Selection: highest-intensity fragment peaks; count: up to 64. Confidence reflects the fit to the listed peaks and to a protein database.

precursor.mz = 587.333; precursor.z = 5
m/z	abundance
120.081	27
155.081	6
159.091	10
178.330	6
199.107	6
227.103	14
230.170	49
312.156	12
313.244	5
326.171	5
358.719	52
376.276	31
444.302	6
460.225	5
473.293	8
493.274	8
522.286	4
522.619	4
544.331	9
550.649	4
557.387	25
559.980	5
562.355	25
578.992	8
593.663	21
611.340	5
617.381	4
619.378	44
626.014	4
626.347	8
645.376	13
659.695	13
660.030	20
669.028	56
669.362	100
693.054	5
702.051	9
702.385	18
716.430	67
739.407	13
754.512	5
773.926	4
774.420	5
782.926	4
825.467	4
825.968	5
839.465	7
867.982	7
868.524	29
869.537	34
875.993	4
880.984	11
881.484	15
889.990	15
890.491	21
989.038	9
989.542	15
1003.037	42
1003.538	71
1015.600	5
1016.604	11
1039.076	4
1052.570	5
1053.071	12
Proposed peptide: [TMT6plex]-DDFK[TMT6plex]RELDSITPEVLPGWK[TMT6plex] (secure)
Calculated monoisotopic mass: 2931.6314 Da
Intensity explained: 74%
Bonds covered: 12 of 18
Precursor neutral mass: 2931.629 Da
Stretches of unproven order: D1-D2, F3-D8
Marked peaks: 376.276: y1 | 562.355: y2 | 619.378: y3 | 716.430: y4 | 358.719: y4++ | 460.225: b2 | 739.407: b8++ | 493.274: b8+++ | 782.926: b9++ | 522.286: b9+++ | 839.465: b10++ | 559.980: b10+++ | 889.990: b11++ | 593.663: b11+++ | 626.014: b12+++ | 1003.037: b13++ | 669.028: b13+++ | 1052.570: b14++ | 702.051: b14+++ | 880.984: b11-H2O++ | 881.484: b11-NH3++ | 155.081: int(PG) | 199.107: int(TP) | 227.103: int(PE) | 326.171: int(PEV) | 120.081: immonium F | 159.091: immonium W | 230.170: tag ion | 522.619: b9+++ iso1 | 626.347: b12+++ iso1 | 669.362: b13+++ iso1 | 702.385: b14+++ iso1 | 890.491: b11++ iso1 | 1003.538: b13++ iso1 | 1053.071: b14++ iso1

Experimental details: The sample was obtained from Homo sapiens. Proteins extracted in 8 M urea, reduced, alkylated, trypsin digested 14 h, TMT sixplex labelled, pooled, desalted, HPLC fractionated; nano-LC-MS/MS on Orbitrap Fusion Lumos in data-dependent acquisition. Sample details: material: cultured cells. Enzyme: trypsin. Instrument and fragmentation method: Orbitrap Fusion Lumos, HCD.